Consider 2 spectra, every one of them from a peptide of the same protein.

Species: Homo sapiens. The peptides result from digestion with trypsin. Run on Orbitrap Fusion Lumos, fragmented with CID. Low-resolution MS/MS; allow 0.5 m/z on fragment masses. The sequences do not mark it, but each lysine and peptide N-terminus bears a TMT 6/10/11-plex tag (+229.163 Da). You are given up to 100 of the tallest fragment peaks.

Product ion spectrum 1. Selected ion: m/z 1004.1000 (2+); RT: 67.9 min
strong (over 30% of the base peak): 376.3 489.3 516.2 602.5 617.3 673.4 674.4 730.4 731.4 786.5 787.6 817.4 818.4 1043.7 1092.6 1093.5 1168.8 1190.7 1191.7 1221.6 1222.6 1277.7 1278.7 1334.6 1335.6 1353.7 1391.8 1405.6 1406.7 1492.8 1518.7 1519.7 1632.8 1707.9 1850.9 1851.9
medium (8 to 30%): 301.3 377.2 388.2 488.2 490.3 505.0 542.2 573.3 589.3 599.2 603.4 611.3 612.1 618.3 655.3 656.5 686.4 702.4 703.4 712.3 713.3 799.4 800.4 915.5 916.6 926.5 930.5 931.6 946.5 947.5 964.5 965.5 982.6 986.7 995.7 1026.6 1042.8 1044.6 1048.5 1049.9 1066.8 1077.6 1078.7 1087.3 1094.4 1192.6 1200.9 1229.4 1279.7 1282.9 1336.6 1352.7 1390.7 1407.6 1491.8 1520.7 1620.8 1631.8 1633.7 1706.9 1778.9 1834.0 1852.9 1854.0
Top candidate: ASQTLSFQEIALLK [very strong]
Labelled peaks: 301.3: b1, 376.3: y1, 377.2: y1 13C, 388.2: b2, 488.2: a3, 489.3: y2, 490.3: y2 13C, 516.2: b3, 589.3: a4, 602.5: y3, 603.4: y3 13C, 617.3: b4, 618.3: b4 13C, 655.3: y4-H2O, 656.5: y4-H2O 13C, 673.4: y4, 674.4: y4 13C, 702.4: a5, 712.3: b5-H2O, 730.4: b5, 731.4: b5 13C, 786.5: y5, 787.6: y5 13C, 799.4: b6-H2O, 817.4: b6, 915.5: y6, 946.5: b7-H2O, 964.5: b7, 1026.6: y7-NH3, 1043.7: y7, 1044.6: y7 13C, 1092.6: b8, 1190.7: y8, 1221.6: b9, 1222.6: b9 13C, 1277.7: y9, 1334.6: b10, 1390.7: y10, 1405.6: b11, 1491.8: y11, 1518.7: b12, 1631.8: b13, 1706.9: y13

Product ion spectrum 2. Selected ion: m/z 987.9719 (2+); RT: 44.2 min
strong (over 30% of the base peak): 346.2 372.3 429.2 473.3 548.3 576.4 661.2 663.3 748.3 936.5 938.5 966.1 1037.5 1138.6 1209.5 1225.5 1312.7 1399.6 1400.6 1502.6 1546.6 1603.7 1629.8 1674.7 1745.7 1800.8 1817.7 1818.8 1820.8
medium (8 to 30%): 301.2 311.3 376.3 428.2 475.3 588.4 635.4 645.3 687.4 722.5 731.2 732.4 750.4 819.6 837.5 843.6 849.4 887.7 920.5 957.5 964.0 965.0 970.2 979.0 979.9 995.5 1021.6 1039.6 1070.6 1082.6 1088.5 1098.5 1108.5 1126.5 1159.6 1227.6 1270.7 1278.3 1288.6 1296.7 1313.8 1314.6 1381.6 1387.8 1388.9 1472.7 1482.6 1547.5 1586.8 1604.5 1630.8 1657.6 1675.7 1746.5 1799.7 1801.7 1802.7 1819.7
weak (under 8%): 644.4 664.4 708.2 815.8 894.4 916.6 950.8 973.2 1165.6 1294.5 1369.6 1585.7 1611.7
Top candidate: AAGFSSSTTSTSWEGNR [very strong]
Labelled peaks: 301.2: b1, 346.2: y3, 372.3: b2, 429.2: b3, 475.3: y4, 548.3: a4, 576.4: b4, 635.4: a5, 644.4: y5-NH3, 645.3: b5-H2O, 661.2: y5, 663.3: b5, 664.4: b5 13C, 722.5: a6, 731.2: y6-NH3, 732.4: b6-H2O, 748.3: y6, 750.4: b6, 837.5: b7, 849.4: y7, 920.5: b8-H2O, 936.5: y8, 938.5: b8, 979.0: p-H2O(2+), 1021.6: b9-H2O, 1037.5: y9, 1039.6: b9, 1098.5: a10, 1108.5: b10-H2O, 1126.5: b10, 1138.6: y10, 1225.5: y11, 1227.6: b11, 1294.5: y12-H2O, 1296.7: b12-H2O, 1312.7: y12, 1313.8: y12 13C, 1314.6: b12, 1381.6: y13-H2O, 1399.6: y13, 1400.6: y13 13C, 1472.7: a13, 1546.6: y14, 1547.5: y14 13C, 1585.7: y15-H2O, 1603.7: y15, 1604.5: y15 13C, 1611.7: b14-H2O, 1629.8: b14, 1630.8: b14 13C, 1674.7: y16, 1675.7: y16 13C, 1800.8: b16, 1801.7: b16 13C

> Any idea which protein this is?
ATP-dependent RNA helicase DHX29 (DHX29, Q7Z478).

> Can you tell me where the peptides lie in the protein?
AAGFSSSTTSTSWEGNR (1187-1203), ASQTLSFQEIALLK (1204-1217).

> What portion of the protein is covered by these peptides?
Residues covered: 31; residues in the protein: 1369; coverage: 2%.